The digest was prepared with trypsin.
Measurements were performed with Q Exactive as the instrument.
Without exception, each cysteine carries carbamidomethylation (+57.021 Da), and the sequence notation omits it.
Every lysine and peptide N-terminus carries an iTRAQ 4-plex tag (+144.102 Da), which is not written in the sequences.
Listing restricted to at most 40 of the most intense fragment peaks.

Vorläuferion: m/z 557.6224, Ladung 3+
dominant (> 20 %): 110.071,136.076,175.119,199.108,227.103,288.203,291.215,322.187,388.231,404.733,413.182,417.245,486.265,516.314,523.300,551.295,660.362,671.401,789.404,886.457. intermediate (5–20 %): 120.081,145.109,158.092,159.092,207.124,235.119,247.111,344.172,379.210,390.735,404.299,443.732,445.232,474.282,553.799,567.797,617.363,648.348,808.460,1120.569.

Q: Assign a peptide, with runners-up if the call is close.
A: {"SVGYPHPEWIWR": "99%"}

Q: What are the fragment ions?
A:
ion	m/z
y1	175.119
y3	474.282
y4	660.362
y5	789.404
y6	886.457
y6^2	443.732
y8	1120.569
b3	388.231
b4	551.295
b5	648.348
y1-NH3	158.092
y2-NH3	344.172
a4	523.300
int. PE-CO	199.108
int. PH-CO	207.124
int. PE	227.103
int. PH	235.119
int. PEW	413.182
immonium H	110.071
immonium Y	136.076
immonium W	159.092
tag ion	145.109